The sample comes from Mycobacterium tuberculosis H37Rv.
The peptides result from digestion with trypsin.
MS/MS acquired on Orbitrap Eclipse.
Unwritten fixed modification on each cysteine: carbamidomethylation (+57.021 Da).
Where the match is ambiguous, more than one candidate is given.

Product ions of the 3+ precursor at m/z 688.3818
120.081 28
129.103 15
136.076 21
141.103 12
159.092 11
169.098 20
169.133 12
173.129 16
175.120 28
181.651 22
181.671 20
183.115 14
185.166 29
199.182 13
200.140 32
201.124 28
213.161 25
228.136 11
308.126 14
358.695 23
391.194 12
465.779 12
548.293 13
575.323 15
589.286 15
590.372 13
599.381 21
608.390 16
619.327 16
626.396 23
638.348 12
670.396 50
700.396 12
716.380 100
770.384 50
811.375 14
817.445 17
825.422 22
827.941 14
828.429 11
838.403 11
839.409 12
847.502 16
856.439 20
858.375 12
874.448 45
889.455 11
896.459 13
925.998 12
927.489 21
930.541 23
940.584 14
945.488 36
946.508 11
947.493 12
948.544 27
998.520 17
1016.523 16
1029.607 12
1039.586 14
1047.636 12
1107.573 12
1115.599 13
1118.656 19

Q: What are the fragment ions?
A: 175.120 y1 +R, 548.293 y4 +ELM, 619.327 y5 +A, 716.380 y6 +P, 358.695 y6(2+), 874.448 y8 +GT, 945.488 y9 +A, 1016.523 y10 +A, 1115.599 y11 +V, 925.998 y18(2+), 213.161 b2 +LV, 847.502 b8, 948.544 b9 +T, 1047.636 b10 +V, 1118.656 b11 +A, 856.439 y8-H2O, 927.489 y9-H2O, 998.520 y10-H2O, 930.541 b9-H2O, 465.779 b9-H2O(2+), 1029.607 b10-H2O, 185.166 a2, 141.103 int. PA-CO, 169.098 int. PA, 173.129 int. VT-CO, 183.115 int. VT-H2O, 201.124 int. VT

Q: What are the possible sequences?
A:
1. LVIIDHGVTVAAGTPAELMR (high)